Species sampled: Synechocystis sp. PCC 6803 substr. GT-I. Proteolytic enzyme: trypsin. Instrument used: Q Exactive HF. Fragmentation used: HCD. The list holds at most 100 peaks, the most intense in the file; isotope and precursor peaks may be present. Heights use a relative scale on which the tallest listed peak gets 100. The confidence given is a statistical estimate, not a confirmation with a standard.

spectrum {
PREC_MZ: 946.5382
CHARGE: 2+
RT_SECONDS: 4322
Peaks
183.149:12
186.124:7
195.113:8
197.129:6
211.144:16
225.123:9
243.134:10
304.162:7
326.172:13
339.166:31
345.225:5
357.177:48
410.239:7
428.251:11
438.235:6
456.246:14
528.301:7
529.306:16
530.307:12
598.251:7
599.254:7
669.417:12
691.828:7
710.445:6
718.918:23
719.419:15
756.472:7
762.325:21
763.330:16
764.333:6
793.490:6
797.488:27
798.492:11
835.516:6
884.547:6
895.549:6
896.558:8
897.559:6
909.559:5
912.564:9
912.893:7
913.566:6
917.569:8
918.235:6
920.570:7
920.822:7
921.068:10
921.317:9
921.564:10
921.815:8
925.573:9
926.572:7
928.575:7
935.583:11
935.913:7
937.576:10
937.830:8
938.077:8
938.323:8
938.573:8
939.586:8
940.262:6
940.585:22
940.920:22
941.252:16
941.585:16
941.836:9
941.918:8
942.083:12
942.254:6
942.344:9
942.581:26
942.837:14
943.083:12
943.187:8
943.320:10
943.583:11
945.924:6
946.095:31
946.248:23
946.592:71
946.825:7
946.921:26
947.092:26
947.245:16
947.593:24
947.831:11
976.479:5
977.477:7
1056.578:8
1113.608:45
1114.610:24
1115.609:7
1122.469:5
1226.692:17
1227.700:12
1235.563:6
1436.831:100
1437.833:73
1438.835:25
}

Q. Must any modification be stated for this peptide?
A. Yes, this peptide has carbamidomethylation on C9.

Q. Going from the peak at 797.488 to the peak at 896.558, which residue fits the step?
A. The gap is 99.070, which matches valine (V), residue mass 99.068.

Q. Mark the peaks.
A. 345.23 y3 +GLR, 797.49 y7, 896.56 y8 +V, 1056.58 y9 +C(+57.02), 1113.61 y10 +G, 1226.69 y11 +L, 1436.83 y13 +PL, 718.92 y13^2, 243.13 b2 +EL, 357.18 b3 +N, 456.25 b4 +V, 225.12 b2-H2O, 339.17 b3-H2O, 438.24 b4-H2O, 428.25 a4, 719.42 y13^2 13C, 798.49 y7 13C, 897.56 y8 13C, 1114.61 y10 13C, 1115.61 y10 13C2, 1227.70 y11 13C, 1437.83 y13 13C, 1438.84 y13 13C2

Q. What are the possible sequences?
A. ELNVPLLGC(+57.02)VPLEIGLR - 99%

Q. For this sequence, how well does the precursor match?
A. The theoretical value, m/z 946.5373, yields a relative error of +0.9 ppm.

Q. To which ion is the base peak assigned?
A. It is y13 at m/z 1436.831: the last 13 residues (PLLGCVPLEIGLR), charge 1+.